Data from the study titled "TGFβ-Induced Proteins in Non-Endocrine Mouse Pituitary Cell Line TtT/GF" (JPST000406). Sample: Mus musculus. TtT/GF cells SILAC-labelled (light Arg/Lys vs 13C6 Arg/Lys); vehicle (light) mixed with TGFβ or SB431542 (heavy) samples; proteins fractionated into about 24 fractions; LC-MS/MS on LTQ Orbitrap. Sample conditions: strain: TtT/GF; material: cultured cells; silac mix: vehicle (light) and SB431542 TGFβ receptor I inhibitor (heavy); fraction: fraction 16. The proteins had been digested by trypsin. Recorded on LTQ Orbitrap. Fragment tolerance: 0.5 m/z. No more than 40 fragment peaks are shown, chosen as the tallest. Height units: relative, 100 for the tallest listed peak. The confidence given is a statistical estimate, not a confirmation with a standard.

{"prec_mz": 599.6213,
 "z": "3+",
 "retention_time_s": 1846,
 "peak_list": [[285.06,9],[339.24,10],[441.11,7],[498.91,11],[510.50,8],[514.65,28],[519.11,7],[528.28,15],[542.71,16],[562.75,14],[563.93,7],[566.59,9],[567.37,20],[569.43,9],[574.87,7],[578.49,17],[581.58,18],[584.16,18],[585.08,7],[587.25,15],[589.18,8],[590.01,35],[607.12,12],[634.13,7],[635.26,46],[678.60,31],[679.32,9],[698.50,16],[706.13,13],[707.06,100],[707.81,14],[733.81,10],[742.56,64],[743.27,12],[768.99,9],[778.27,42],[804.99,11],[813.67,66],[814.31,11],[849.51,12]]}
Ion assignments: y5 587.25 | y9++ 514.65 | y11++ +PS 607.12 | y12++ +G 635.26 | y13++ +S 678.60 | y14++ +G 707.06 | y16++ +AA 778.27 | y17++ +A 813.67 | y18++ +A 849.51 | b6 441.11 | b7 +S 528.28 | b13++ 562.75 | y14-H2O++ 698.50 | b8-H2O 567.37 | b17-H2O++ or y15++ 742.56
Peptide matches:
1) VAAAAGSGPSPPC[+57.0215]SPGHDR[+6.0201] [0.99]
Elemental formula: C67[13C]6H115N25O26S
Monoisotopic mass: 1795.8367 Da
Share of listed intensity explained: 63%
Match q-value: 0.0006
Source protein: Phosphatidylinositol 4-kinase type 2-alpha (Pi4k2a, Q2TBE6)
Residues: 38-56
Species: Mus musculus
Precursor neutral mass: 1795.842 Da